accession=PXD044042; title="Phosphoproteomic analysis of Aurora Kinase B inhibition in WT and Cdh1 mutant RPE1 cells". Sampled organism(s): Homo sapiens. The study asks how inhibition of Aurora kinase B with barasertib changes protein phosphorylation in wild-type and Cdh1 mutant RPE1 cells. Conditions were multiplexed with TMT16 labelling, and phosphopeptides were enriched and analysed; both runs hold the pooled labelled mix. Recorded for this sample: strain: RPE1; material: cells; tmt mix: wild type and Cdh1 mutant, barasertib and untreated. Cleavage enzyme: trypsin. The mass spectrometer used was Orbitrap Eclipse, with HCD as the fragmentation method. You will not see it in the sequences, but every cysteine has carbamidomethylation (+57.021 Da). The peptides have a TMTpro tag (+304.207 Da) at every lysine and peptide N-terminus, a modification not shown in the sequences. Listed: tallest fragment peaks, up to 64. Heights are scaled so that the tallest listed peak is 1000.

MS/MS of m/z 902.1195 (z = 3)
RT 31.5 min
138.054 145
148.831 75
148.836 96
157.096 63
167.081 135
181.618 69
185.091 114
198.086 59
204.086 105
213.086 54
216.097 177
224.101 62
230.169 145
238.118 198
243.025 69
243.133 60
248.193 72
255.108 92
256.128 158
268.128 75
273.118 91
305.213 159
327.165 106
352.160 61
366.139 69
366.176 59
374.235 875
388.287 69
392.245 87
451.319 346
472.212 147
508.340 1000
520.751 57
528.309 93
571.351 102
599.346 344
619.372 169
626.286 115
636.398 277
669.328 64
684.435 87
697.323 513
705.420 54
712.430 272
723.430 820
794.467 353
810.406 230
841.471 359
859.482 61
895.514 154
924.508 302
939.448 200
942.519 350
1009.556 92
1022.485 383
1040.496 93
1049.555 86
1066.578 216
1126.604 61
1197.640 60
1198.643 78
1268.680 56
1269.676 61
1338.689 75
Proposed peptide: S[+79.9663]PGALETPSAAGSQGNTASQGK
Assignment confidence: 0.99
Modifications: phosphorylation on S1; Bond coverage: 15 of 21; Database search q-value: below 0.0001; Neutral mass: 2703.337 Da; Residues whose order the peaks leave open: P2-G3, P8-A11, G12-Q14
Assignments:
138.054 145 "none"
148.831 75 "none"
148.836 96 "none"
157.096 63 "internal PS-CO"
167.081 135 "internal PS-H2O"
181.618 69 "none"
185.091 114 "internal PS"
198.086 59 "internal SQ-H2O"
204.086 105 "none"
213.086 54 "none"
216.097 177 "internal SQ"
224.101 62 "none"
230.169 145 "none"
238.118 198 "internal PSA-H2O"
243.025 69 "none"
243.133 60 "internal LE"
248.193 72 "none"
255.108 92 "internal GSQ-H2O"
256.128 158 "internal PSA"
268.128 75 "none"
273.118 91 "internal GSQ"
305.213 159 "cleaved tag"
327.165 106 "internal PSAA"
352.160 61 "none"
366.139 69 "none"
366.176 59 "none"
374.235 875 "none"
388.287 69 "none"
392.245 87 "none"
451.319 346 "y1"
472.212 147 "b1"
508.340 1000 "y2"
520.751 57 "none"
528.309 93 "b3-H3PO4"
571.351 102 "none"
599.346 344 "b4-H3PO4"
619.372 169 "y3-NH3"
626.286 115 "b3"
636.398 277 "y3"
669.328 64 "a4"
684.435 87 "none"
697.323 513 "b4"
705.420 54 "y4-H2O"
712.430 272 "b5-H3PO4"
723.430 820 "y4"
794.467 353 "y5"
810.406 230 "b5"
841.471 359 "b6-H3PO4"
859.482 61 "none"
895.514 154 "y6"
924.508 302 "none"
939.448 200 "b6"
942.519 350 "b7-H3PO4"
1009.556 92 "y7"
1022.485 383 "b7-H2O"
1040.496 93 "b7"
1049.555 86 "y8-NH3"
1066.578 216 "y8"
1126.604 61 "b9-H3PO4"
1197.640 60 "b10-H3PO4"
1198.643 78 "b10-H3PO4 isotope"
1268.680 56 "b11-H3PO4"
1269.676 61 "b11-H3PO4 isotope"
1338.689 75 "y11"